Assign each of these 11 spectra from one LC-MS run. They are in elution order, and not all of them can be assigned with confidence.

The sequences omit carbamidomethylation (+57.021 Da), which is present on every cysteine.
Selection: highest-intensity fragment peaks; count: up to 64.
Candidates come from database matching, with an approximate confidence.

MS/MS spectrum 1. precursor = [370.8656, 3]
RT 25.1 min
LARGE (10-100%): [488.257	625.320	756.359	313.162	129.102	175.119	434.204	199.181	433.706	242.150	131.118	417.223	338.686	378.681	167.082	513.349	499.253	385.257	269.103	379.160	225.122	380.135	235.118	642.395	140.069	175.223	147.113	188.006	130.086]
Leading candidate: ILQMHANQR - high, 95%
Mods: none
Precursor error: -1.3 ppm
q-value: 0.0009
Taxon: Cupriavidus metallidurans
Precursor neutral mass: 1109.575 Da
Residues whose order the peaks leave open: L2-Q3, N7-Q8
What each peak is: 175.119 is y1 | 417.223 is y3 | 488.257 is y4 | 625.320 is y5 | 313.162 is y5^2 | 756.359 is y6 | 378.681 is y6^2 | 499.253 is y8^2 | 434.204 is y7-17^2 | 338.686 is b6-18^2 | 199.181 is a2 | 242.150 is internal-LQ

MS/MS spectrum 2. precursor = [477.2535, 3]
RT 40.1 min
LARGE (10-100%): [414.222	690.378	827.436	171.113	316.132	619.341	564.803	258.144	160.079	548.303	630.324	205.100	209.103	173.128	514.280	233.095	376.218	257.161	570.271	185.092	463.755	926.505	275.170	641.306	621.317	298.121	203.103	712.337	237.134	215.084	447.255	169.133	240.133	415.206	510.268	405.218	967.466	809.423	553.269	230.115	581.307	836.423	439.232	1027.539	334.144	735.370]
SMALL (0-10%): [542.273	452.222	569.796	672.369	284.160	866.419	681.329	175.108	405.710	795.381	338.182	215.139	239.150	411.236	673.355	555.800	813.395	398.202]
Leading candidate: GLMTTVHAATATQK - very high, 99%
Mods: none
Precursor error: -0.6 ppm
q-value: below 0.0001
Taxon: Cupriavidus metallidurans
Precursor neutral mass: 1428.739 Da
Residues whose order the peaks leave open: G1-L2, Q13-K14
What each peak is: 275.170 is y2 | 376.218 is y3 | 447.255 is y4 | 548.303 is y5 | 619.341 is y6 | 690.378 is y7 | 827.436 is y8 | 414.222 is y8^2 | 926.505 is y9 | 463.755 is y9^2 | 514.280 is y10^2 | 564.803 is y11^2 | 630.324 is y12^2 | 171.113 is b2 | 257.161 is y2-18 | 258.144 is y2-17 | 672.369 is y7-18 | 673.355 is y7-17 | 809.423 is y8-18 | 405.218 is y8-18^2 | 405.710 is y8-17^2 | 555.800 is y11-18^2 | 621.317 is y12-18^2 | 175.108 is internal-TT-28 | 185.092 is internal-TT-18 | 203.103 is internal-TT | 205.100 is internal-MT-28 | 209.103 is internal-HA | 215.084 is internal-MT-18 | 230.115 is internal-TQ | 233.095 is internal-MT | 237.134 is internal-VH | 316.132 is internal-MTT-18 | 334.144 is internal-MTT | 338.182 is internal-TVH | 439.232 is internal-TTVH

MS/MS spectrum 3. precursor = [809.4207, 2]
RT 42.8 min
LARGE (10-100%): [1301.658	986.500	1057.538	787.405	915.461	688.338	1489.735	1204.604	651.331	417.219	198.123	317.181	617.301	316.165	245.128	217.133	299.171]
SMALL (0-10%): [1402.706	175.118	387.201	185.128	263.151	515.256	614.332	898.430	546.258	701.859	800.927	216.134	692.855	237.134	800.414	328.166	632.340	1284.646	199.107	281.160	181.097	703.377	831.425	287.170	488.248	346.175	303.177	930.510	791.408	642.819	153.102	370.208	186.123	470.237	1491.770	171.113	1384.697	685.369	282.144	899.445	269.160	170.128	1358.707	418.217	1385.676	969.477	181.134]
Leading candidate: KSTPFAAQVAAENAGR - very high, 99%
Mods: none
Precursor error: -0.1 ppm
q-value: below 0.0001
Taxon: Cupriavidus metallidurans
Precursor neutral mass: 1616.827 Da
Residues whose order the peaks leave open: A14-G15
What each peak is: 175.118 is y1 | 303.177 is y3 | 417.219 is y4 | 546.258 is y5 | 617.301 is y6 | 688.338 is y7 | 787.405 is y8 | 915.461 is y9 | 986.500 is y10 | 1057.538 is y11 | 1204.604 is y12 | 1301.658 is y13 | 651.331 is y13^2 | 1402.706 is y14 | 701.859 is y14^2 | 1489.735 is y15 | 216.134 is b2 | 317.181 is b3 | 632.340 is b6 | 703.377 is b7 | 930.510 is b9 | 898.430 is y9-17 | 969.477 is y10-17 | 642.819 is y13-17^2 | 1384.697 is y14-18 | 1385.676 is y14-17 | 692.855 is y14-18^2 | 198.123 is b2-18 | 199.107 is b2-17 | 299.171 is b3-18 | 614.332 is b6-18 | 685.369 is b7-18 | 800.414 is precursor-18^2 | 171.113 is internal-VA | 217.133 is internal-PF-28 | 245.128 is internal-PF | 316.165 is internal-PFA | 328.166 is internal-TPF-18 | 346.175 is internal-TPF | 370.208 is internal-AAQV | 387.201 is internal-PFAA

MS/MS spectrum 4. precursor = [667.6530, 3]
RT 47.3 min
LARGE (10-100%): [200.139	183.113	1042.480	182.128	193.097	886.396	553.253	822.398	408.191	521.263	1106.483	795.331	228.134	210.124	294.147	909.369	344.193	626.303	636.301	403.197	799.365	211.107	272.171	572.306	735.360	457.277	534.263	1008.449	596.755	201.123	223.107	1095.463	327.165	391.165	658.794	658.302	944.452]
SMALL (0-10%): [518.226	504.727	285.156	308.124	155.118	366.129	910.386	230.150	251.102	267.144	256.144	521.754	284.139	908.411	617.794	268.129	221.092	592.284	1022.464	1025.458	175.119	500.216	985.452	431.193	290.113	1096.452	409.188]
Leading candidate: HVIVIGGGDTGSDCVGTSNR - low, 60%
Precursor neutral mass: 1999.937 Da
What each peak is: 175.119 is y1 | 534.263 is y5
Another precursor seems to contribute: QVGYSYDINM(ox)K, 2+, precursor 667.31. Ions: 228.134 is b2 | 285.156 is b3 | 294.147 is y2 | 408.191 is y3 | 636.301 is y5 | 799.365 is y6 | 886.396 is y7 | 1106.483 is y9

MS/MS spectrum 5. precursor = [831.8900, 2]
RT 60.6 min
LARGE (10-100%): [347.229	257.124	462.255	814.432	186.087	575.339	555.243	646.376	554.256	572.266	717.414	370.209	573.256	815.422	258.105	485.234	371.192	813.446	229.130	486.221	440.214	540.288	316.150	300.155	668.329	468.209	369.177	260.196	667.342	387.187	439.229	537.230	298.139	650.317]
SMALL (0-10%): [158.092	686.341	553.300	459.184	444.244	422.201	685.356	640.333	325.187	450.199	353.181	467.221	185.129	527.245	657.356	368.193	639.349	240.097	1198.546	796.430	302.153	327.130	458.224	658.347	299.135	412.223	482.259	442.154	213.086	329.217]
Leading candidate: VAMVFGQM(ox)NEPPGNR - low, 60%
Precursor neutral mass: 1661.765 Da
What each peak is: 540.288 is y5 | 302.153 is b3 | 158.092 is y1-17

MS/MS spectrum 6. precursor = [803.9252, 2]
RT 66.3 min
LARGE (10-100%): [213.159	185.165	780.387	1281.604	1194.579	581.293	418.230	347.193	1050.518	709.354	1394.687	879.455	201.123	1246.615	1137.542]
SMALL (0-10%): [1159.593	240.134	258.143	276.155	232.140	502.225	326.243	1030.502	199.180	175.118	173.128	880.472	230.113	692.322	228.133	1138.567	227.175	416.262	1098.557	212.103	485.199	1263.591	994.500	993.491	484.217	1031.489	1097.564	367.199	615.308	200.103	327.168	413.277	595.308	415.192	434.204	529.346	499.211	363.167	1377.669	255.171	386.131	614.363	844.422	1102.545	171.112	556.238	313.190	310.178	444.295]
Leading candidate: VLLSGSGNVAQYAAEK - very high, 99%
Mods: none
Precursor error: -0.2 ppm
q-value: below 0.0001
Taxon: Cupriavidus metallidurans
Precursor neutral mass: 1605.836 Da
Residues whose order the peaks leave open: V1-L2, E15-K16
What each peak is: 276.155 is y2 | 347.193 is y3 | 418.230 is y4 | 581.293 is y5 | 709.354 is y6 | 780.387 is y7 | 879.455 is y8 | 993.491 is y9 | 1050.518 is y10 | 1137.542 is y11 | 1194.579 is y12 | 1281.604 is y13 | 1394.687 is y14 | 213.159 is b2 | 326.243 is b3 | 413.277 is b4 | 258.143 is y2-18 | 692.322 is y6-17 | 1263.591 is y13-18 | 1377.669 is y14-17 | 185.165 is a2 | 171.112 is internal-VA | 173.128 is internal-LS-28 | 199.180 is internal-LL-28 | 200.103 is internal-AQ | 201.123 is internal-LS | 227.175 is internal-LL | 363.167 is internal-AQY | 434.204 is internal-AQYA | 994.500 is y9 M+1

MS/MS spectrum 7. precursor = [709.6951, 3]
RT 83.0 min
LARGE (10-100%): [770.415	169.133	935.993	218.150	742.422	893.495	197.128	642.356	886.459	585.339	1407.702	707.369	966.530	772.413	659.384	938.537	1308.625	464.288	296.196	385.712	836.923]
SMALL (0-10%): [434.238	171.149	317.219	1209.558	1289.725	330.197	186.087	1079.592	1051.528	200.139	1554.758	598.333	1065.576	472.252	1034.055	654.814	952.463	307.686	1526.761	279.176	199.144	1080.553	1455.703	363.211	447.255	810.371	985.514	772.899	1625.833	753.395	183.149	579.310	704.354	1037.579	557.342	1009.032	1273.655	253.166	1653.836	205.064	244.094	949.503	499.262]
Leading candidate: GM(ox)SVMSTGAPISVPVGHGTLGR - low, 45% / GMSVM(ox)STGAPISVPVGHGTLGR - very low, 15%
The fragments leave the site open.
Precursor neutral mass: 2126.063 Da
What each peak is for the leading candidate: 893.495 is y9 | 447.255 is y9^2 | 1079.592 is y11 | 1289.725 is y13 | 205.064 is b2
Another precursor seems to contribute: LRDSLGQPVVVENRPGAGGNLGADFVAK, 4+, precursor 709.88. Ions: 218.150 is y2 | 317.219 is y3 | 464.288 is y4 | 472.252 is b4 | 579.310 is y5 | 585.339 is b5 | 642.356 is b6 | 707.369 is y7 | 770.415 is b7 | 966.530 is b9 | 1273.655 is y14

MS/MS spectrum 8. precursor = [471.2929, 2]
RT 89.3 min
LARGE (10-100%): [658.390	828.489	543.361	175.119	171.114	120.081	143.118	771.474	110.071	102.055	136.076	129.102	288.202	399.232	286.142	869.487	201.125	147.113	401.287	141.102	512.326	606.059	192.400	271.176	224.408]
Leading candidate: LGLDAAILR - very high, 99%
Mods: none
Precursor error: +0.7 ppm
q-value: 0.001
Taxon: Cupriavidus metallidurans
Precursor neutral mass: 940.571 Da
Residues whose order the peaks leave open: none
What each peak is: 175.119 is y1 | 288.202 is y2 | 401.287 is y3 | 543.361 is y5 | 658.390 is y6 | 771.474 is y7 | 828.489 is y8 | 171.114 is b2 | 271.176 is y2-17 | 143.118 is a2 | 286.142 is internal-GLD

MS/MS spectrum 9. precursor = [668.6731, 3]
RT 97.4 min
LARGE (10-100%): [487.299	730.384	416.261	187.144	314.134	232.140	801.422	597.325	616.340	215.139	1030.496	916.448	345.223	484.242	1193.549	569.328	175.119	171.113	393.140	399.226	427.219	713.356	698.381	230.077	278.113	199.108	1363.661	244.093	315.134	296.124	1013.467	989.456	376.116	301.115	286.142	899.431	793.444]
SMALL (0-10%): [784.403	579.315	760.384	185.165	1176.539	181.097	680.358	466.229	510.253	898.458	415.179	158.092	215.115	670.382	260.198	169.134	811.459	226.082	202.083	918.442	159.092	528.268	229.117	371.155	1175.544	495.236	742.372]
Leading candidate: ITPTDLGLYNDANEAALGR - very high, 99%
Mods: none
Precursor error: +0.7 ppm
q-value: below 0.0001
Taxon: Cupriavidus metallidurans
Precursor neutral mass: 2002.997 Da
Residues whose order the peaks leave open: I1-T2, P3-D5
What each peak is: 175.119 is y1 | 232.140 is y2 | 345.223 is y3 | 416.261 is y4 | 487.299 is y5 | 616.340 is y6 | 730.384 is y7 | 801.422 is y8 | 916.448 is y9 | 1030.496 is y10 | 1193.549 is y11 | 1363.661 is y13 | 215.139 is b2 | 528.268 is b5 | 698.381 is b7 | 811.459 is b8 | 158.092 is y1-17 | 215.115 is y2-17 | 713.356 is y7-17 | 784.403 is y8-17 | 899.431 is y9-17 | 1013.467 is y10-17 | 1175.544 is y11-18 | 1176.539 is y11-17 | 510.253 is b5-18 | 680.358 is b7-18 | 793.444 is b8-18 | 187.144 is a2 | 171.113 is internal-LG | 181.097 is internal-TP-18 | 199.108 is internal-TP | 202.083 is internal-ND-28 | 226.082 is internal-NE-18 | 229.117 is internal-DL | 230.077 is internal-ND | 244.093 is internal-NE | 278.113 is internal-YN | 286.142 is internal-DLG | 296.124 is internal-PTD-18 | 301.115 is internal-NDA | 314.134 is internal-PTD | 393.140 is internal-YND | 399.226 is internal-DLGL | 415.179 is internal-TPTD | 427.219 is internal-PTDL | 484.242 is internal-PTDLG | 597.325 is internal-PTDLGL

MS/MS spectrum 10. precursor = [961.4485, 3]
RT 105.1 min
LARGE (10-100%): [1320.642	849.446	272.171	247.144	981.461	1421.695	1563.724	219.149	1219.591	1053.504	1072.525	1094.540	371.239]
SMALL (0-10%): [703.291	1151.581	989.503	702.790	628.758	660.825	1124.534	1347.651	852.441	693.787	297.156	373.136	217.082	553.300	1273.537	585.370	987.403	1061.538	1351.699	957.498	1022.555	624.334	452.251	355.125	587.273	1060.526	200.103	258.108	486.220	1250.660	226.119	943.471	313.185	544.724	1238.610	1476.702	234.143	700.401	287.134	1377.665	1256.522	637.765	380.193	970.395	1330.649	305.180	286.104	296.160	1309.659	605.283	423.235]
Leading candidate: QAIDDDSNQTGQMVAALAGM(ox)PQATFASK - high, 90%
Mods: oxidation on M20
Precursor error: +0.5 ppm
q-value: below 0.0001
Taxon: Cupriavidus metallidurans
Precursor neutral mass: 2881.324 Da
Residues whose order the peaks leave open: D4-Q9, T10-Q12, M13-L17, G19-M20, P21-Q22, S27-K28
What each peak is: 234.143 is y2 | 305.180 is y3 | 452.251 is y4 | 553.300 is y5 | 624.334 is y6 | 849.446 is y8 | 1053.504 is y10 | 1124.534 is y11 | 1377.665 is y27^2 | 200.103 is b2 | 313.185 is b3 | 987.403 is b9 | 1273.537 is b12 | 989.503 is y10-64 | 1219.591 is y12-18 | 1060.526 is y21-18^2 | 296.160 is b3-17 | 1256.522 is b12-17 | 287.134 is internal-QTG | 297.156 is internal-PQA
Another precursor seems to contribute: FVISEQFDQEDTIVPR, 2+, precursor 961.98. Ions: 247.144 is b2 | 272.171 is y2 | 371.239 is y3 | 585.370 is y5 | 700.401 is y6 | 957.498 is y8 | 1072.525 is y9 | 1347.651 is y11 | 1476.702 is y12 | 1563.724 is y13

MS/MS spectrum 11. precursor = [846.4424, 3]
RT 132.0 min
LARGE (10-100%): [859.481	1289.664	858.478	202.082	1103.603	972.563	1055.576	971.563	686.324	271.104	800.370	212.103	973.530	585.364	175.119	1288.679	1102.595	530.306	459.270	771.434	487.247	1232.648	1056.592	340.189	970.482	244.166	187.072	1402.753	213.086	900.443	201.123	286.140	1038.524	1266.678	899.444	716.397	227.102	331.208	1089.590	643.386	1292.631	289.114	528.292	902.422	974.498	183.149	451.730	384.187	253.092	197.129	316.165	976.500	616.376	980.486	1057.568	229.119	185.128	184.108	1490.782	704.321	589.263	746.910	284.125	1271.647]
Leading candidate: MADKPLVM(ox)ALANPNPEIMPELVK - moderate, 80% / M(ox)ADKPLVMALANPNPEIMPELVK - very low, 5%
The fragments leave the site open.
Taxon: Cupriavidus metallidurans
Precursor neutral mass: 2536.305 Da
What each peak is for the leading candidate: 585.364 is y5 | 716.397 is y6 | 1055.576 is y9 | 528.292 is y9^2 | 1266.678 is y11 | 451.730 is b8^2 | 487.247 is b9^2 | 1271.647 is b12
Another precursor seems to contribute: AAPDGYTIGISTVSTMAVNPACNPK, 3+, precursor 845.75. Ions: 244.166 is y2 | 686.324 is y6 | 800.370 is y7 | 899.444 is y8 | 970.482 is y9

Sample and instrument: organism=Cupriavidus metallidurans CH34. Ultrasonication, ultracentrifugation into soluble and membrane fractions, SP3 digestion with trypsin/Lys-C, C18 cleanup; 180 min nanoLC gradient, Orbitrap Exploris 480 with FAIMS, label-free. The sample: medium: Tris-buffered mineral salt medium with sodium gluconate. Proteins were digested with trypsin. MS/MS on Orbitrap Exploris 480, fragmentation by HCD.